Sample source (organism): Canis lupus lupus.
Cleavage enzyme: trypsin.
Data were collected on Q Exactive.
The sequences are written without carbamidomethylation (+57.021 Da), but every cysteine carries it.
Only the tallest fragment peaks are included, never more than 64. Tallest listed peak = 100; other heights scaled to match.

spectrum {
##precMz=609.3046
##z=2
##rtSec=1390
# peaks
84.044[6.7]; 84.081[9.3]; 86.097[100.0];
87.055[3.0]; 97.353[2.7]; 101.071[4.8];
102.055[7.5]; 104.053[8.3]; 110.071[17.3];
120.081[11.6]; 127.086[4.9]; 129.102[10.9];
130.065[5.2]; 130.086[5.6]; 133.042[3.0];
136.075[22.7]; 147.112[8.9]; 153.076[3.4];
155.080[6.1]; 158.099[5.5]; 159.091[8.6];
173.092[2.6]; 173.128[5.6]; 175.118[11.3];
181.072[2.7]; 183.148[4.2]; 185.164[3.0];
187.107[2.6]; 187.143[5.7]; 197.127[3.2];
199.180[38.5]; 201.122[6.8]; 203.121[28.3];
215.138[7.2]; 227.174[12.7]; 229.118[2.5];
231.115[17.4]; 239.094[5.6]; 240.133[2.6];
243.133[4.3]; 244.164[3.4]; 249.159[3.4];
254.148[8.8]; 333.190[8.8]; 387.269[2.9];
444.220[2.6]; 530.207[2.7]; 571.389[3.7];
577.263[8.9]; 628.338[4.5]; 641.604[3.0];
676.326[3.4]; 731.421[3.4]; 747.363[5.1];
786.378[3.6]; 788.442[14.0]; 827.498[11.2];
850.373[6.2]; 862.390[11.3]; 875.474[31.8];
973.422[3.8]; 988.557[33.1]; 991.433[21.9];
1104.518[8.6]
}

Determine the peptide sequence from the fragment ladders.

Precursor m/z = 609.3046, charge = 2+, neutral mass = 1216.595 Da.

y ladder, read from the C-terminal end, beginning with water plus a proton (19.018):
y1 147.112: +128.094 = K
y2 333.190: +186.078 = W
y4 577.263: +244.073 = a gap that could be D + E, or M(+15.99) + P
y5 676.326: +99.063 = V
y6 747.363: +71.037 = A
y7 862.390: +115.027 = D
y8 991.433: +129.043 = E
y9 1104.518: +113.085 = L/I
From the last y ion to the intact peptide (MH+): 113.08 = L/I

From these steps alone: LLEDAV(244.073 Da)WK. Read L as L or I.

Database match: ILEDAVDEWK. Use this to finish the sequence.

244.073 Da is DE, whose residues add up to 244.070.
The peptide's calculated mass is 1216.598 Da.

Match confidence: 99%
Ion assignments:
- 86.097: imm(L/I)
- 199.180: a2
- 991.433: y8
- 227.174: b2
- 862.390: y7
- 129.102: y1-H2O
- 84.081: imm(K-NH3)
- 147.112: y1
- 577.263: y4
- 333.190: y2
- 1104.518: y9
- 159.091: imm(W)
- 102.055: imm(E)
- 84.044: imm(E-H2O)
- 130.086: y1-NH3
- 747.363: y6
- 973.422: y8-H2O
- 676.326: y5
- 444.220: y3-H2O
Probable second peptide in the scan: MVLSGCAIIVR, charge 2, m/z 609.84; its peaks: y1 175.118, b2 231.115, y3 387.269, y5 571.389, y6 731.421, y7 788.442, y8 875.474, y9 988.557